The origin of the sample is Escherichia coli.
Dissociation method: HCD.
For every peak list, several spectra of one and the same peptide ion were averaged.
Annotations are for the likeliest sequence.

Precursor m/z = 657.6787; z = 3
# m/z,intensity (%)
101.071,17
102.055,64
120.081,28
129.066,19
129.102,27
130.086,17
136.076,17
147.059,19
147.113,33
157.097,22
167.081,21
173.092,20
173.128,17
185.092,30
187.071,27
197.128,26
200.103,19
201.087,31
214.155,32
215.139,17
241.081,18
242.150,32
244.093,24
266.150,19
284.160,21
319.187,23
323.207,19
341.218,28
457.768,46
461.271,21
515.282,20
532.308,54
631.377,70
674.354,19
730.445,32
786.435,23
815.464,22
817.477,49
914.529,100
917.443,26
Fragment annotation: y1 147.113 | y4 461.271 | y5 532.308 | y6 631.377 | y7 730.445 | y8 817.477 | y9 914.529 | y9(2+) 457.768 | b2 242.150 | b3 341.218 | y1-H2O 129.102 | y1-NH3 130.086 | y5-NH3 515.282 | b3-H2O 323.207 | a1 101.071 | a2 214.155 | internal-PS-CO 157.097 | internal-PS-H2O 167.081 | internal-PS 185.092 | internal-GE 187.071 | internal-PSV-H2O 266.150 | internal-PSV 284.160 | Imm-E 102.055
Rank 1: QIVLNC(pam)GEEPSVVANTVK
Probability correct: 99%
Other candidates: none
Theoretical neutral mass: 1970.0143 Da; Explained intensity: 69%; Cleavages seen: 9 of 17; Protein match: Chaperonin GroEL (groEL, P0A6F5); Residues: 453-470